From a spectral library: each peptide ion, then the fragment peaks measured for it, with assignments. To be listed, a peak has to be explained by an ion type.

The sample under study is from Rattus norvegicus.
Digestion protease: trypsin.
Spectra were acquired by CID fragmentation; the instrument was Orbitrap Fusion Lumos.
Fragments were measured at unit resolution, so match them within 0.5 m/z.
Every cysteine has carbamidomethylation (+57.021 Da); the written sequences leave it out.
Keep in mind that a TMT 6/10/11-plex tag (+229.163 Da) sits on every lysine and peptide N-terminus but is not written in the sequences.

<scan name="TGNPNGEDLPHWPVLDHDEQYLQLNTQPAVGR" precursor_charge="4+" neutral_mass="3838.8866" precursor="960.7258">
<mz>1379.53 1196.72 1147.40 1127.62 1084.70 1083.64 1015.47 1014.52 1000.57 986.79 955.57 943.17 929.26 899.42 882.51 843.44 842.48 828.05 774.69 728.43 500.34 499.31</mz>
<relInt>156 137 159 131 158 276 133 305 690 165 140 160 156 160 999 183 371 646 230 160 139 460</relInt>
<label>"b22++" "y11+" "y20++" "b9+" "y10+ 13C" "y10+" "b8+ 13C" "b8+" "b24+++" "b16++" "y9+" "y24+++" "b15++" "b7+" "b21+++ or b7-NH3+" "y8+ 13C" "y8+" "b20+++" "b12++" "y7+" "y5+ 13C" "y5+"</label>
</scan>
Match confidence: 0.99

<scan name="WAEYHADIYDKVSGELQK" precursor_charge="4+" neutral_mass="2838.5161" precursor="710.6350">
<mz>962.76 926.89 890.63 869.80 822.24 813.11 803.55 779.52 747.48 742.13 731.63 698.97 689.73 679.84 650.81 618.51 617.51 616.35 608.47 551.93 504.36 494.35 458.86 376.30</mz>
<relInt>719 456 440 413 298 934 190 849 264 999 296 211 368 278 416 278 639 466 429 853 288 216 377 270</relInt>
<label>"y13++" "y12++" "y6+" "y11++" "b17+++" "y10++" "y5+" "b4+ or b16+++" "b10++" "y15+++ or b15+++" "y9++" "b14+++" "b9++" "b13+++" "b12+++" "y3+ 13C" "y3+" "b3+" "b8++" "b7++" "y2+" "b6++" "b5++" "y1+"</label>
</scan>
Match confidence: 0.99

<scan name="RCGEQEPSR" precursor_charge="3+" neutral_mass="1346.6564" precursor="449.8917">
<mz>616.20 587.14 586.36 495.33 488.23 481.93 443.90 430.68 366.74 359.21 175.12</mz>
<relInt>153 602 156 999 82 84 453 238 360 773 129</relInt>
<label>"y5+" "b8++" "b3-NH3+" "b6++" "y4+" "y8++" "precursor-H2O+++" "b5++" "b4++" "y3+" "y1+"</label>
</scan>
Match confidence: 0.99

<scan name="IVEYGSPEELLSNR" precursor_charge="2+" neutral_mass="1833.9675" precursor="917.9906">
<mz>1492.77 1393.67 1346.74 1264.66 1233.59 1104.59 1101.65 1044.46 957.57 909.27 878.47 791.42 734.36 731.39 602.41 571.35 442.25 376.24 343.30 315.37</mz>
<relInt>999 385 194 830 379 282 610 301 459 753 645 245 446 410 300 519 389 152 385 170</relInt>
<label>"y13+" "y12+" "b10+" "y11+" "b9+" "b8+" "y10+" "y9+" "y8+" "precursor-H2O++" "b6+" "b5+" "b4+" "y6+" "y5+" "b3+" "b2+" "y3+" "b1+" "a1+"</label>
</scan>
Match confidence: 0.99